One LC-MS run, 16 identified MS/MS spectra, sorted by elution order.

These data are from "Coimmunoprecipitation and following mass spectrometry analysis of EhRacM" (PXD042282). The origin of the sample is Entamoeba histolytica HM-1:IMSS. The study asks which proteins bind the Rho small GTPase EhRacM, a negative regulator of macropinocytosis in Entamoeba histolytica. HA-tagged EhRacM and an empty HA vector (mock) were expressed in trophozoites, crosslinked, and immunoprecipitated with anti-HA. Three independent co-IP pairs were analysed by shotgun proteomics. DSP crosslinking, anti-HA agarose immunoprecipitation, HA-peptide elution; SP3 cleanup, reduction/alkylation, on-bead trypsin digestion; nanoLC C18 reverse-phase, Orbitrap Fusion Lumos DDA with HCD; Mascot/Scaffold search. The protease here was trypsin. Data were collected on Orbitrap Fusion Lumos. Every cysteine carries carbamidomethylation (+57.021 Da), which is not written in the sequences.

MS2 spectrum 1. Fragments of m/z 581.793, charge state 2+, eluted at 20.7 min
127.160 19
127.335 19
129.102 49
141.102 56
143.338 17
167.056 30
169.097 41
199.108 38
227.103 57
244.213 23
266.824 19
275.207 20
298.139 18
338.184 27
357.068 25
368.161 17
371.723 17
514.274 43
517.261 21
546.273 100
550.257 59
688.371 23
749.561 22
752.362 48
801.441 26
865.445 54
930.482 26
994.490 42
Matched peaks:
275.207: y2 +KK
752.362: y6
865.445: y7 +L
994.490: y8 +E
546.273: y9(2+) +P
169.097: b2 +AP
298.139: b3 +E
129.102: y1-18
801.441: y7-64
514.274: y9-64(2+)
141.102: a2
Candidates: {"APELTDNM(+15.99)KK": "99%"}
Calculated monoisotopic mass: 1161.5700 Da

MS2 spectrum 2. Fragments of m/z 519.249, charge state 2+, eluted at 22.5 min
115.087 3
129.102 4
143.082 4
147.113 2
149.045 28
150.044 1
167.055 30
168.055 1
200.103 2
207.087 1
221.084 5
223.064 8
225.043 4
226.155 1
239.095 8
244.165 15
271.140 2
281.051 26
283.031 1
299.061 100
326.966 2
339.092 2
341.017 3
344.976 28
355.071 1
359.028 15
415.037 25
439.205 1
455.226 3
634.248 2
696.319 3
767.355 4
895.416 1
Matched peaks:
147.113: y1 +K
244.165: y2 +P
696.319: y6
767.355: y7 +A
895.416: y8 +Q
143.082: b2 +AA
271.140: b3 +Q
129.102: y1-18
226.155: y2-18
439.205: y8-18(2+)
115.087: a2
Candidates: {"AAQASSYDPK": "90%"}
Calculated monoisotopic mass: 1036.4825 Da

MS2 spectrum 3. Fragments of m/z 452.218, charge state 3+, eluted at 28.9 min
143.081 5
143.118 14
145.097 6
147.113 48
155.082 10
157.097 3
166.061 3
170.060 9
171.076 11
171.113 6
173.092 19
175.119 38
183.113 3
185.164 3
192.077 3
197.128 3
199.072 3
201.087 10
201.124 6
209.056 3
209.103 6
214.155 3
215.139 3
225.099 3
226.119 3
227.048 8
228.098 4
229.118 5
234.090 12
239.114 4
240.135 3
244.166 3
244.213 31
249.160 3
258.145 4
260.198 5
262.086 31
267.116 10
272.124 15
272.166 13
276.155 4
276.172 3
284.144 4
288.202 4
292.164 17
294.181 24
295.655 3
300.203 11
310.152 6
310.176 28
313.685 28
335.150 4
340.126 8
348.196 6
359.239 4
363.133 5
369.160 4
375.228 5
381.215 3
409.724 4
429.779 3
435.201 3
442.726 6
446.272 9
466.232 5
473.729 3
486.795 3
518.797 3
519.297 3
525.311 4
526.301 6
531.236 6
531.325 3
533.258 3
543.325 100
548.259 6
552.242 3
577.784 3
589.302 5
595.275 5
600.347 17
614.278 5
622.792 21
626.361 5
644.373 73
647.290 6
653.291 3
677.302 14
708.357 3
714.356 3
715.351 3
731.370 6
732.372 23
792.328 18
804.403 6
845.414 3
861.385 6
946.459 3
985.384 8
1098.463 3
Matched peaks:
147.113: y1 +K
294.181: y2 +F
466.232: y4 +GD
595.275: y5 +E
708.357: y6 +L
845.414: y7 +H
946.459: y8 +T
577.784: y10(2+) +AH
201.087: b2 +AE
272.124: b3 +A
647.290: b6 +HTH
531.236: b10(2+)
276.172: y2-18
533.258: y9-18(2+)
173.092: a2
Candidates: {"AEAHTHLEGDFK": "99%"}
Calculated monoisotopic mass: 1353.6313 Da

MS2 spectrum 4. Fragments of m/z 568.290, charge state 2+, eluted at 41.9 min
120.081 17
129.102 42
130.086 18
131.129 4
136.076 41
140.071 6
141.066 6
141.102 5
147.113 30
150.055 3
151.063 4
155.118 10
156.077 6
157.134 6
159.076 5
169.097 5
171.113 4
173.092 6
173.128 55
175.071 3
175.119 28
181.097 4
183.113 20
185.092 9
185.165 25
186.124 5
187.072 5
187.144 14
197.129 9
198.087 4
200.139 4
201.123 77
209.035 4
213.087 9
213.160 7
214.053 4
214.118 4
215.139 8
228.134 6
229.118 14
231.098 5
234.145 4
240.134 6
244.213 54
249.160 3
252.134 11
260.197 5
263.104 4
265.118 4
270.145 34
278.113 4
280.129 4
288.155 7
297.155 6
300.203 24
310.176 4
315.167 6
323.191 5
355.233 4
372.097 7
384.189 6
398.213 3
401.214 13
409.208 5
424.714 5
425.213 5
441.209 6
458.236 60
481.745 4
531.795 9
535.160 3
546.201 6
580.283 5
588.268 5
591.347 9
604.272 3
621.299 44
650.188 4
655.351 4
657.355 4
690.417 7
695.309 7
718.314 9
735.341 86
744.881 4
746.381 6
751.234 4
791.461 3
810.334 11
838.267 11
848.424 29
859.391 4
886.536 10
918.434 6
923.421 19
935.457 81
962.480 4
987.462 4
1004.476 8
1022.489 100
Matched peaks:
175.119: y1 +R
401.214: y3 +PE
458.236: y4 +G
621.299: y5 +Y
735.341: y6 +N
848.424: y7 +L
424.714: y7(2+)
935.457: y8 +S
1022.489: y9 +S
201.123: b2 +IS
288.155: b3 +S
384.189: y3-17
441.209: y4-17
604.272: y5-17
718.314: y6-17
918.434: y8-17
1004.476: y9-18
183.113: b2-18
270.145: b3-18
173.128: a2
175.071: internal-SS
200.139: internal-LN-28
228.134: internal-LN
278.113: internal-NY
297.155: internal-SLN-18
315.167: internal-SLN
136.076: imm(Y)
Candidates: {"ISSLNYGPER": "99%"}
Calculated monoisotopic mass: 1134.5669 Da

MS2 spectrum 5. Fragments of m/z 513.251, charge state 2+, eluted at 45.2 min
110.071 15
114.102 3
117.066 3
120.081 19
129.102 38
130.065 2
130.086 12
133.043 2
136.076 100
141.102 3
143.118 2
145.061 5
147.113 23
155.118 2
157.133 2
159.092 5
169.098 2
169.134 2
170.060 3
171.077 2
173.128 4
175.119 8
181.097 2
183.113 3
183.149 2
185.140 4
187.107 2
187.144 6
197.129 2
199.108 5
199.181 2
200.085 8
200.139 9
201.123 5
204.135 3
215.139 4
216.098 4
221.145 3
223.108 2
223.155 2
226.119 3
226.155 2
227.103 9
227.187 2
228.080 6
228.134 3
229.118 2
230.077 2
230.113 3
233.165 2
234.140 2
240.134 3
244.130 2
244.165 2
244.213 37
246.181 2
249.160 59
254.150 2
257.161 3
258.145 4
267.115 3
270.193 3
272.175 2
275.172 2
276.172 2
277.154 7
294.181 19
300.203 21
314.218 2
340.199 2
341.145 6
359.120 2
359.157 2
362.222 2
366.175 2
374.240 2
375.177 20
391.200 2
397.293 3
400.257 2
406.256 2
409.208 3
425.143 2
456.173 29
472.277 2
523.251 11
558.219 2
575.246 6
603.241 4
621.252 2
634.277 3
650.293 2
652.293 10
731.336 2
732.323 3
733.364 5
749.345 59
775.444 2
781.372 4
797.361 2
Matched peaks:
147.113: y1 +K
294.181: y2 +F
409.208: y3 +D
523.251: y4 +N
652.293: y5 +E
749.345: y6 +P
375.177: y6(2+)
277.154: b2 +YL
732.323: b6
129.102: y1-18
130.086: y1-17
276.172: y2-18
391.200: y3-18
634.277: y5-18
731.336: y6-18
366.175: y6-18(2+)
249.160: a2
199.108: internal-PE-28
227.103: internal-PE
230.077: internal-ND
341.145: internal-PEN
359.120: internal-END
456.173: internal-PEND
603.241: internal-PENDF
120.081: imm(F)
136.076: imm(Y)
Candidates: {"YLPENDFK": "99%"}
Calculated monoisotopic mass: 1024.4866 Da

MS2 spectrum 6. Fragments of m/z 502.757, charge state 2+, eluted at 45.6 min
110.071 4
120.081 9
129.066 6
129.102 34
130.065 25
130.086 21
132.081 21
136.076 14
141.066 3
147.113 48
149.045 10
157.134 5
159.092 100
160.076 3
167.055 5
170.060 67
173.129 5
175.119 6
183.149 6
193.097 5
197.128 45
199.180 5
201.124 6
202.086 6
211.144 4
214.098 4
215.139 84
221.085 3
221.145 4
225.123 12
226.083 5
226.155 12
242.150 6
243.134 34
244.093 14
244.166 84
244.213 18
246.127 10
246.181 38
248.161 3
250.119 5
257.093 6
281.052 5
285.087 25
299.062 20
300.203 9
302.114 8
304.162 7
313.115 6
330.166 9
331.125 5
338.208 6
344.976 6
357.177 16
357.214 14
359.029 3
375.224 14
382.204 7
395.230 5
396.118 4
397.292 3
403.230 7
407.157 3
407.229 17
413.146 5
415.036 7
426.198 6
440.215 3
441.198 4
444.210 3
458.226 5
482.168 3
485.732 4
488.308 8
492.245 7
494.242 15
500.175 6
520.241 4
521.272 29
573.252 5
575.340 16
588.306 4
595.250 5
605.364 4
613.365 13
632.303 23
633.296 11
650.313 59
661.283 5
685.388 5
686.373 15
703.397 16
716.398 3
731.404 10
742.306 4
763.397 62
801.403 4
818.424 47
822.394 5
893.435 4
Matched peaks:
147.113: y1 +K
246.181: y2 +V
375.224: y3 +E
488.308: y4 +I
575.340: y5 +S
703.397: y6 +Q
818.424: y7 +D
302.114: b2 +WD
129.102: y1-18
130.086: y1-17
357.214: y3-18
685.388: y6-18
686.373: y6-17
801.403: y7-17
413.146: b3-17
500.175: b4-17
742.306: b6-17
494.242: precursor-17(2+)
313.115: internal-DQS-18
330.166: internal-SIE
331.125: internal-DQS
444.210: internal-DQSI
458.226: internal-QSIE
159.092: imm(W)
Candidates: {"WDQSIEVK": "99%"}
Calculated monoisotopic mass: 1003.4975 Da
Likely interfering peptide: ELLENYPK [z=2] - b2 243.134, y2 244.166, y3 407.229, y4 521.272, y5 650.313, y6 763.397

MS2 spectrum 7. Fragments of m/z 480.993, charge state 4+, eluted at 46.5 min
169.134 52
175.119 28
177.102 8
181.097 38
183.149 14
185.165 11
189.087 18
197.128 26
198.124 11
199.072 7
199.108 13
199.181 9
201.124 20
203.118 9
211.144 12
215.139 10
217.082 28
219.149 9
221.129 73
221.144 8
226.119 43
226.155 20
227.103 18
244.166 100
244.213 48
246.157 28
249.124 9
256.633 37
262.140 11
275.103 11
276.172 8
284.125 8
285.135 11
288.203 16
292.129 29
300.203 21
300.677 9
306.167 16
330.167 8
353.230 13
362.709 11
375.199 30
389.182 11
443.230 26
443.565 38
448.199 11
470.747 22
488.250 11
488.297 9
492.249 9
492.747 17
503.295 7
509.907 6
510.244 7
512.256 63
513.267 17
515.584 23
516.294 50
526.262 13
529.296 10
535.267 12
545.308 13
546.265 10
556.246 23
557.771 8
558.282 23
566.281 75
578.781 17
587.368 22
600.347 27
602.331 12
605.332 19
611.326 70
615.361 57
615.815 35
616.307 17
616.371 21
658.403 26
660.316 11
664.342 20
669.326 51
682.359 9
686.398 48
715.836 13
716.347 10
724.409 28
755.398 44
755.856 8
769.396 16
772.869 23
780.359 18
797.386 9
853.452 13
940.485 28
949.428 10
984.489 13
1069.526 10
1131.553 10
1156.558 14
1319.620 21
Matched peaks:
175.119: y1 +R
246.157: y2 +A
375.199: y3 +E
512.256: y4 +H
256.633: y4(2+)
611.326: y5 +V
306.167: y5(2+)
724.409: y6 +I
362.709: y6(2+)
853.452: y7 +E
940.485: y8 +S
470.747: y8(2+)
1069.526: y9 +E
535.267: y9(2+)
1156.558: y10 +S
578.781: y10(2+)
1319.620: y11 +Y
660.316: y11(2+)
772.869: y13(2+) +PQ
515.584: y13(3+)
558.282: y14(3+) +K
249.124: b2 +TF
602.331: b5 +KPQ
526.262: y9-18(2+)
715.836: y12-17(2+)
221.129: a2
330.167: internal-SEI
389.182: internal-PQY
Candidates: {"TFKPQYSESEIVHEAR": "99%"}
Calculated monoisotopic mass: 1919.9377 Da
Likely interfering peptide: RPVYVAPEGLDPK [z=3] - y2 244.166, b3 353.230, b4 516.294, y5 529.296, b5 615.361, b6 686.398, y7 755.398

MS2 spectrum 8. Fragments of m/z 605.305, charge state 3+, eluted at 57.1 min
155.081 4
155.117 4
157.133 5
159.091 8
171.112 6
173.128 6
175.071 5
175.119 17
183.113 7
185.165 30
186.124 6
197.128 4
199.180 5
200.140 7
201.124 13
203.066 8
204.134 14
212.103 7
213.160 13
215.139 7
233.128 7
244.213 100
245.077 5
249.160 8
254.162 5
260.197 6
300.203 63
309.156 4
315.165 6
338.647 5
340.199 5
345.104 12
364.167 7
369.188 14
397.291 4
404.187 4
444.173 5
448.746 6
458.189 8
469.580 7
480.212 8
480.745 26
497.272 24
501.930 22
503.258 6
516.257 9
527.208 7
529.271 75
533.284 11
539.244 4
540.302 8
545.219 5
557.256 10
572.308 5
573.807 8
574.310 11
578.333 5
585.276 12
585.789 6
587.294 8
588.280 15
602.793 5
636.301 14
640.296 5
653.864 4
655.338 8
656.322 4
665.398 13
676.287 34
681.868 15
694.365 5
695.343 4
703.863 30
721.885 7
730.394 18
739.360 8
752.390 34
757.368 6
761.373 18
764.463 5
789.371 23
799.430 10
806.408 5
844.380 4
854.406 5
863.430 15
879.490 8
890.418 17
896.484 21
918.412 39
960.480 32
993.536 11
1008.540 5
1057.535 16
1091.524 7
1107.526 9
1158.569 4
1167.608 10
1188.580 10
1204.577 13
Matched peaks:
204.134: y2 +GK
480.212: y4 +M(+15.99)E
636.301: y6 +GV
806.408: y8 +GL
863.430: y9 +G
960.480: y10 +P
480.745: y10(2+)
1057.535: y11 +P
529.271: y11(2+)
213.160: b2 +VL
557.256: b6
656.322: b7 +V
757.368: b8 +T
186.124: y2-18
315.165: y3-18
572.308: y6-64
799.430: y9-64
896.484: y10-64
448.746: y10-64(2+)
993.536: y11-64
497.272: y11-64(2+)
539.244: b6-18
739.360: b8-18
185.165: a2
212.103: internal-PGG
309.156: internal-PPGG
345.104: internal-GDGD
Candidates: {"VLGDGDVTPPGGLGVM(+15.99)EGK": "99%"}
Calculated monoisotopic mass: 1812.8928 Da

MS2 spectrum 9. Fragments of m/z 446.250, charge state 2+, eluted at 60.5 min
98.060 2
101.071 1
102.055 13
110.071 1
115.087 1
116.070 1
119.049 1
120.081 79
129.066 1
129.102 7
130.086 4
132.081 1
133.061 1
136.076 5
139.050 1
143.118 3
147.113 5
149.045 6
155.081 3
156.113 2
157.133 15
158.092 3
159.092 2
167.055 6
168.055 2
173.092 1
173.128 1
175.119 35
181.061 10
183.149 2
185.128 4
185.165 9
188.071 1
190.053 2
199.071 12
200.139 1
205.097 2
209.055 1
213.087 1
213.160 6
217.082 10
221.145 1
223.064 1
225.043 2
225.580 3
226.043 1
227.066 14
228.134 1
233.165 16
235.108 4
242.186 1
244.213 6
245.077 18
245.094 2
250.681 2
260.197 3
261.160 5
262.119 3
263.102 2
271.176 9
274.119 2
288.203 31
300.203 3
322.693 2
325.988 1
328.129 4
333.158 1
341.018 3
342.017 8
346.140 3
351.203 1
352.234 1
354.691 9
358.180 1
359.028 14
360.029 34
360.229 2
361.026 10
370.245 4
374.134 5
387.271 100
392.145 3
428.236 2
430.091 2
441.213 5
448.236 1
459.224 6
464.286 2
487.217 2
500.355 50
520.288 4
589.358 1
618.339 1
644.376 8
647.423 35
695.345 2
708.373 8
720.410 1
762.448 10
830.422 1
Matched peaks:
175.119: y1 +R
288.203: y2 +I
387.271: y3 +V
500.355: y4 +I
250.681: y4(2+)
647.423: y5 +F
762.448: y6 +D
245.077: b2 +ED
392.145: b3 +F
158.092: y1-17
271.176: y2-17
370.245: y3-17
227.066: b2-18
374.134: b3-18
487.217: b4-18
102.055: a1
217.082: a2
185.165: internal-IV-28
213.160: internal-IV
233.165: internal-FI-28
235.108: internal-DF-28
261.160: internal-FI
263.102: internal-DF
360.229: internal-FIV
120.081: imm(F)
Candidates: {"EDFIVIR": "99%"}
Calculated monoisotopic mass: 890.4862 Da

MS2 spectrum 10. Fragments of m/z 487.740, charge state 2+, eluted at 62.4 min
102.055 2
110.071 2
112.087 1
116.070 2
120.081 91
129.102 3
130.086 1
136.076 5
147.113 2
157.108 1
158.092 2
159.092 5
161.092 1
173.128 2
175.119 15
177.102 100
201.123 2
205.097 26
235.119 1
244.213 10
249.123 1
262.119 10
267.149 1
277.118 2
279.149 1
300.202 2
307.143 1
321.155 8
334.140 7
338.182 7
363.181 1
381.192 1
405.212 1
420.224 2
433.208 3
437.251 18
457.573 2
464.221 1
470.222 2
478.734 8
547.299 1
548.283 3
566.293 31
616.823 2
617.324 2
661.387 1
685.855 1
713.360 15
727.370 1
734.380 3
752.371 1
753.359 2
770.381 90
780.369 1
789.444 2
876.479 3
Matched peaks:
175.119: y1 +R
338.182: y2 +Y
437.251: y3 +V
566.293: y4 +E
713.360: y5 +F
770.381: y6 +G
205.097: b2 +GF
262.119: b3 +G
157.108: y1-18
158.092: y1-17
321.155: y2-17
420.224: y3-17
548.283: y4-18
752.371: y6-18
753.359: y6-17
177.102: a2
478.734: precursor-18(2+)
249.123: internal-FE-28
277.118: internal-FE
334.140: internal-GFE
433.208: internal-GFEV
102.055: imm(E)
112.087: imm(R-17)
120.081: imm(F)
136.076: imm(Y)
Candidates: {"GFGFEVYR": "99%"}
Calculated monoisotopic mass: 973.4658 Da

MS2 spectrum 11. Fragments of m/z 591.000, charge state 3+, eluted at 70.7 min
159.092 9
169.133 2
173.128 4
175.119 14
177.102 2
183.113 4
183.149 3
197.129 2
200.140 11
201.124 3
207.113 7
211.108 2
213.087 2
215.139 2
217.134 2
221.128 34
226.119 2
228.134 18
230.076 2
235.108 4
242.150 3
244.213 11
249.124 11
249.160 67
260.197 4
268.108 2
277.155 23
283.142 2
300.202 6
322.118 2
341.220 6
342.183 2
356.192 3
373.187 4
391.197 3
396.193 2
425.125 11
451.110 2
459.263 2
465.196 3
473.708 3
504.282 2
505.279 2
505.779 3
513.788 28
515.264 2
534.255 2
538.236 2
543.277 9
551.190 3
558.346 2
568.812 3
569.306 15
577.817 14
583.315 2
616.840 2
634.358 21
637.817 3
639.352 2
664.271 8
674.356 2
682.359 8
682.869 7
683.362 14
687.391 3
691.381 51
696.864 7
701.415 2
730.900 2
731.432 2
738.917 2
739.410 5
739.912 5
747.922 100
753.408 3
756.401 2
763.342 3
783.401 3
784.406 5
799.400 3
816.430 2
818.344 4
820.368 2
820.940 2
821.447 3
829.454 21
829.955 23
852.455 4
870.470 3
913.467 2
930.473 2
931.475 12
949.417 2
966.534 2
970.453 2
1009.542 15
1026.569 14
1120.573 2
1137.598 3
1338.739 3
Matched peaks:
175.119: y1 +R
558.346: y4 +NLR
687.391: y5 +E
816.430: y6 +E
1026.569: y8 +PL
513.788: y8(2+)
577.817: y9(2+) +Q
634.358: y10(2+) +I
691.381: y11(2+) +N
747.922: y12(2+) +L
829.454: y13(2+) +Y
277.155: b2 +LY
504.282: b4 +LN
799.400: y6-17
1009.542: y8-17
505.279: y8-17(2+)
1137.598: y9-17
568.812: y9-18(2+)
569.306: y9-17(2+)
682.869: y11-17(2+)
738.917: y12-18(2+)
739.410: y12-17(2+)
820.940: y13-17(2+)
249.160: a2
200.140: internal-LN-28
226.119: internal-QP
228.134: internal-LN
242.150: internal-IQ
341.220: internal-LNI
356.192: internal-NIQ
391.197: internal-YLN
739.912: y12-17(2+)+i
821.447: y13-17(2+)+i
829.955: y13(2+)+i
Candidates: {"LYLNIQPLEENLRR": "99%"}
Calculated monoisotopic mass: 1769.9788 Da

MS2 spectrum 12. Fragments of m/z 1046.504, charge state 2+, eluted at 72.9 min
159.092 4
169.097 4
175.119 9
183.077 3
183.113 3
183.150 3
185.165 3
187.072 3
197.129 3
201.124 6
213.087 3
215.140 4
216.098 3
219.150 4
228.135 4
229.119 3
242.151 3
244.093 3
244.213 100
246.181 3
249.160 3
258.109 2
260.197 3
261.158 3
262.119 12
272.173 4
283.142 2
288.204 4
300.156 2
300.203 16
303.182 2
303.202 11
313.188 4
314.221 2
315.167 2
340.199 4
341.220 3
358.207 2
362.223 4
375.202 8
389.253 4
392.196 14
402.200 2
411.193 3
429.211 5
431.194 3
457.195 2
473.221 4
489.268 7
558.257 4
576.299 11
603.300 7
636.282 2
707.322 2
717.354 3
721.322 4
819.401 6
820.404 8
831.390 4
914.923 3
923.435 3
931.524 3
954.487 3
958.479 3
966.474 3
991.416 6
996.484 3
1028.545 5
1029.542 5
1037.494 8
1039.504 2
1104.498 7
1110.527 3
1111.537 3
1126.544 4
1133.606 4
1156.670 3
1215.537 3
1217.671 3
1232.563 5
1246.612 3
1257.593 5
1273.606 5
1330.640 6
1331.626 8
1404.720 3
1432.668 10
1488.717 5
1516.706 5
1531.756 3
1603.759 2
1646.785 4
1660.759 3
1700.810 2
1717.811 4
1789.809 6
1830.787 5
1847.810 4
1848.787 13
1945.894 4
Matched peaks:
603.300: y5
717.354: y6 +N
831.390: y7 +N
991.416: y8 +C
1104.498: y9 +L
1232.563: y10 +Q
1331.626: y11 +V
1432.668: y12 +T
1531.756: y13 +V
1646.785: y14 +D
1717.811: y15 +A
262.119: b2 +FN
375.202: b3 +L
1945.894: b17
1215.537: y10-17
429.211: b4-17
1037.494: precursor-18(2+)
Candidates: {"FNLADVTVQLCNNPTEEK": "99%"}
Calculated monoisotopic mass: 2090.9943 Da

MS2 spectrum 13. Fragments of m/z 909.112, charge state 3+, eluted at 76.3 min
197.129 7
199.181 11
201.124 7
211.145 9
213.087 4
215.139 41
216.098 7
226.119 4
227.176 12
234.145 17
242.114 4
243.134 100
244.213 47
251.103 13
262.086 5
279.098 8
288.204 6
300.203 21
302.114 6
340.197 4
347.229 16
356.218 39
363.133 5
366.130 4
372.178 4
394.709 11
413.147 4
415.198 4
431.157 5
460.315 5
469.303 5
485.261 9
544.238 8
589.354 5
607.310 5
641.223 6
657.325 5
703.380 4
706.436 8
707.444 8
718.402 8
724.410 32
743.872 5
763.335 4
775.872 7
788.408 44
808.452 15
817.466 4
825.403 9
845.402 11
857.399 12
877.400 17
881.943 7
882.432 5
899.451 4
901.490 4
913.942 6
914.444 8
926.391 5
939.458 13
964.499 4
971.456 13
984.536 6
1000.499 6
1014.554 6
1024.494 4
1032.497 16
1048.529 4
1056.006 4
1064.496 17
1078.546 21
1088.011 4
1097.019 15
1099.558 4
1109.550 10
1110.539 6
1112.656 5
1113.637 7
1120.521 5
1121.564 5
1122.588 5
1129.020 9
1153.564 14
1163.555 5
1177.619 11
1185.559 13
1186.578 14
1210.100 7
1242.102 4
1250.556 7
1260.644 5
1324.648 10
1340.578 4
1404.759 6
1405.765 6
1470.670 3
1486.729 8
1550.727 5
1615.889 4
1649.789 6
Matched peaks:
288.204: y2 +IR
788.408: y6
394.709: y6(2+)
901.490: y7 +I
1048.529: y8 +M(+15.99)
1163.555: y9 +D
1550.727: y13
775.872: y13(2+)
857.399: y14(2+) +Y
913.942: y15(2+) +I
971.456: y16(2+) +D
1064.496: y17(2+) +W
1129.020: y18(2+) +E
1185.559: y19(2+) +L
1242.102: y20(2+) +I
243.134: b2 +LE
356.218: b3 +I
469.303: b4 +L
899.451: b7 +EWD
724.410: y6-64
984.536: y8-64
1099.558: y9-64
1486.729: y13-64
743.872: y13-64(2+)
1649.789: y14-64
825.403: y14-64(2+)
881.943: y15-64(2+)
939.458: y16-64(2+)
1032.497: y17-64(2+)
1097.019: y18-64(2+)
1153.564: y19-64(2+)
1210.100: y20-64(2+)
215.139: a2
413.147: internal-EWD-18
415.198: internal-WDI
431.157: internal-EWD
485.261: internal-EILE
544.238: internal-LEWD
914.444: y15(2+)+i
Candidates: {"LEILEWDIYGDKSDM(+15.99)IPM(+15.99)QQIR": "99%"}
Calculated monoisotopic mass: 2724.3139 Da

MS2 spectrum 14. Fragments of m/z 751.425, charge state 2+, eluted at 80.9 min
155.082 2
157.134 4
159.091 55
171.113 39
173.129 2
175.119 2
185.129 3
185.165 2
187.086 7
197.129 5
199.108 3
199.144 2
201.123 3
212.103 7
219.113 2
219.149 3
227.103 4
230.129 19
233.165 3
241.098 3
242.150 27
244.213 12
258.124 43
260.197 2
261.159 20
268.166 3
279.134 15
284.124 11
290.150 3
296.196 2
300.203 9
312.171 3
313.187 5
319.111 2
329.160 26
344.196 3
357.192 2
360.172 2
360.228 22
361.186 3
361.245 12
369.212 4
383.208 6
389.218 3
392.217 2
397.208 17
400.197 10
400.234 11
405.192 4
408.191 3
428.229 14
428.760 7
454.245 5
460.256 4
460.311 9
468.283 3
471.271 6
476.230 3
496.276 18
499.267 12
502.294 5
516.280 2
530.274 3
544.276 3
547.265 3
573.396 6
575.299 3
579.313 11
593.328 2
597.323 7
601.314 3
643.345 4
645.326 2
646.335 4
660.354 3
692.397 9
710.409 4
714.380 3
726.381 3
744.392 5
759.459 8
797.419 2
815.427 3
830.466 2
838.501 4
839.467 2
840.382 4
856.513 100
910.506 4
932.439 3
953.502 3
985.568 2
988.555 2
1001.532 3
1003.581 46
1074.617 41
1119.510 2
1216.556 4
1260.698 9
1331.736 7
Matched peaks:
260.197: y2 +IK
361.245: y3 +T
460.311: y4 +V
573.396: y5 +I
759.459: y7 +GE
856.513: y8 +P
428.760: y8(2+)
1003.581: y9 +F
502.294: y9(2+)
1074.617: y10 +A
1260.698: y11 +W
1331.736: y12 +A
171.113: b2 +AV
242.150: b3 +A
428.229: b4 +W
499.267: b5 +A
646.335: b6 +F
838.501: y8-18
985.568: y9-18
400.234: a4
471.271: a5
155.082: internal-PG
173.129: internal-VT-28
201.123: internal-VT
219.113: internal-AF
230.129: internal-AW-28
258.124: internal-AW
284.124: internal-PGE
329.160: internal-AWA
357.192: internal-VAW
397.208: internal-PGEI
405.192: internal-WAF
476.230: internal-AWAF
496.276: internal-PGEIV
597.323: internal-PGEIVT
159.091: imm(W)
Candidates: {"AVAWAFPGEIVTIK": "99%"}
Calculated monoisotopic mass: 1500.8341 Da

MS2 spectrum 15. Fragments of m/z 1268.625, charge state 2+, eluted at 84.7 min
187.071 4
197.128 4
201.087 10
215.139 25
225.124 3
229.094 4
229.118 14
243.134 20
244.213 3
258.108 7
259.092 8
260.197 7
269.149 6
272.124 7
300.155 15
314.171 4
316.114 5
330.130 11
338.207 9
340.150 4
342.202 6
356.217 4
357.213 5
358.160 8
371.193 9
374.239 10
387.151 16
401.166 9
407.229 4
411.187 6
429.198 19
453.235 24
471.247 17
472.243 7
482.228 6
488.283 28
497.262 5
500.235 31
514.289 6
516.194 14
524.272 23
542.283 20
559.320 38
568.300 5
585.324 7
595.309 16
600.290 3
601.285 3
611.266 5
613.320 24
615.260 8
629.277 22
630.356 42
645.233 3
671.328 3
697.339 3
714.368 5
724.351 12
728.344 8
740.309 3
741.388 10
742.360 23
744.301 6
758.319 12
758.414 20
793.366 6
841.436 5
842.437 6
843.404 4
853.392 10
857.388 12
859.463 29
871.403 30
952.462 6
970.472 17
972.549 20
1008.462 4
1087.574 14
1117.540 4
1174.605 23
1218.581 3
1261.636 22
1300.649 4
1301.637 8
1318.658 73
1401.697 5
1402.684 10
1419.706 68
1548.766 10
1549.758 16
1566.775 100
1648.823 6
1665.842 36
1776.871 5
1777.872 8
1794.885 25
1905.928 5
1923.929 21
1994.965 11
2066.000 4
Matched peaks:
260.197: y2 +LK
374.239: y3 +N
488.283: y4 +N
559.320: y5 +A
630.356: y6 +A
758.414: y7 +Q
859.463: y8 +T
972.549: y9 +L
1087.574: y10 +D
1174.605: y11 +S
1261.636: y12 +S
1318.658: y13 +G
1419.706: y14 +T
1566.775: y15 +F
1665.842: y16 +V
1794.885: y17 +E
1923.929: y18 +E
1994.965: y19 +A
2066.000: y20 +A
243.134: b2 +EI
356.217: b3 +L
471.247: b4 +D
542.283: b5 +A
613.320: b6 +A
742.360: b7 +E
871.403: b8 +E
970.472: b9 +V
1117.540: b10 +F
1218.581: b11 +T
357.213: y3-17
741.388: y7-17
842.437: y8-17
1300.649: y13-18
1301.637: y13-17
1401.697: y14-18
1402.684: y14-17
1548.766: y15-18
1549.758: y15-17
1648.823: y16-17
1776.871: y17-18
1777.872: y17-17
1905.928: y18-18
225.124: b2-18
338.207: b3-18
453.235: b4-18
524.272: b5-18
595.309: b6-18
724.351: b7-18
853.392: b8-18
952.462: b9-18
215.139: a2
514.289: a5
585.324: a6
714.368: a7
843.404: a8
187.071: internal-DA
201.087: internal-AE
229.094: internal-NN
229.118: internal-LD
258.108: internal-DAA
259.092: internal-EE
272.124: internal-AAE
300.155: internal-LDA
330.130: internal-AEE
340.150: internal-EEV-18
342.202: internal-ILD
358.160: internal-EEV
371.193: internal-LDAA
387.151: internal-DAAE
401.166: internal-AAEE
429.198: internal-AEEV
Candidates: {"EILDAAEEVFTGSSDLTQAANNLK": "99%"}
Calculated monoisotopic mass: 2535.2340 Da

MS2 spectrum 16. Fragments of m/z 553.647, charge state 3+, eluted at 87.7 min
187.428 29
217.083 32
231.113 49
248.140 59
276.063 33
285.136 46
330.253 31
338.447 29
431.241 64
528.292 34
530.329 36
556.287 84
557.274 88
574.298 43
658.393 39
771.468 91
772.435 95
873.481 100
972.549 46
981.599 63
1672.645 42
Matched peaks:
431.241: y3 +HFK
772.435: y6 +DII
873.481: y7 +T
972.549: y8 +V
574.298: b5
556.287: b5-18
557.274: b5-17
248.140: a2
217.083: internal-TD
285.136: internal-HF
Candidates: {"QFLNAIVTDIIHFK": "90%"}
Calculated monoisotopic mass: 1657.9192 Da